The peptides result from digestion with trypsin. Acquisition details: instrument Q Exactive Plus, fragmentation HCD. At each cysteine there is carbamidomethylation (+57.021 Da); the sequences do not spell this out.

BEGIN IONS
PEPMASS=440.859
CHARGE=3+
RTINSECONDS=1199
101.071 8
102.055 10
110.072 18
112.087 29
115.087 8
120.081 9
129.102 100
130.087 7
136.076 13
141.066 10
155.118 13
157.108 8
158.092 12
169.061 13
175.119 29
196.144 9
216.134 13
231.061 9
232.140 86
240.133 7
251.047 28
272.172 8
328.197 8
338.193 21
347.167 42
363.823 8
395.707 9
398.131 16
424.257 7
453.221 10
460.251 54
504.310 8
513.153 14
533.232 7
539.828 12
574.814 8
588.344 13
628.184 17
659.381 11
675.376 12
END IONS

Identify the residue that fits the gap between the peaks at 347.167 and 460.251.
The two peaks differ by 113.084; this matches leucine or isoleucine (L/I), residue mass 113.084.

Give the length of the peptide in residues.
Residue count: 12.

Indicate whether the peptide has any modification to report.
Yes, the following: deamidation on N10.

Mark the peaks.
175.119 (y1 +R), 232.140 (y2 +G), 347.167 (y3 +N(deam)), 460.251 (y4 +I), 588.344 (y5 +K), 675.376 (y6 +S), 338.193 (y6 2+), 395.707 (y7 2+ +D), 453.221 (y8 2+ +D), 157.108 (y1-H2O), 169.061 (b2-NH3), 398.131 (b4-H2O), 513.153 (b5-H2O), 628.184 (b6-H2O), 101.071 (a1), 158.092 (a2), 216.134 (SK internal), 231.061 (DD internal), 112.087 (R-NH3 immonium)

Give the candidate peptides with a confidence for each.
QGDDDDSKIN(deam)GR
Probability correct: 0.99
Other contenders: none close

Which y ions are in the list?
y1, y2, y3, y4, y5, y6, y7 and y8.

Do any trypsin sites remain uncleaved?
1, located after K8.

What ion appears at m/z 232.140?
That peak, m/z 232.140, is y2: the last 2 residues (GR), charge 1+.